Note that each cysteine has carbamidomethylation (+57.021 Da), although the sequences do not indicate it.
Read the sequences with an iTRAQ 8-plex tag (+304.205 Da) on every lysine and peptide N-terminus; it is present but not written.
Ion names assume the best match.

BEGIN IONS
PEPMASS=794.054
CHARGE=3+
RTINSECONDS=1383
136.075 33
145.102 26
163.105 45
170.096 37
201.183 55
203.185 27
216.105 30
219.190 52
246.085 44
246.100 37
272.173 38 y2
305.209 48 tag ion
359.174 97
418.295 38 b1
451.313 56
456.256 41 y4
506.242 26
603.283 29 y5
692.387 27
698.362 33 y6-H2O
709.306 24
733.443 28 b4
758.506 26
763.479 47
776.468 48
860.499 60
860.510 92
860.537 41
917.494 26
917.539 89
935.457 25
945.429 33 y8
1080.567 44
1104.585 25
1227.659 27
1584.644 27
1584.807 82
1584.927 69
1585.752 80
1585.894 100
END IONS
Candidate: LDSLTASQEDADNIM[Oxidation]PSPR
Probability: 90%
Mods: oxidation on M15
Theoretical neutral mass: 2379.1531 Da
Intensity explained: 16%
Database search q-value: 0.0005
Residues whose order the peaks leave open: D2-L4, T5-A11, D12-I14, P16-S17, P18-R19

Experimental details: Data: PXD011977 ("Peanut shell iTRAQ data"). The specimen is from Arachis hypogaea. Conditions of this sample: run type: fraction series; material: shell; extract: high-pH reversed-phase peptide fraction; itraq channels: mixed treatment conditions. Protein cleavage by trypsin. The instrument used was TripleTOF 5600.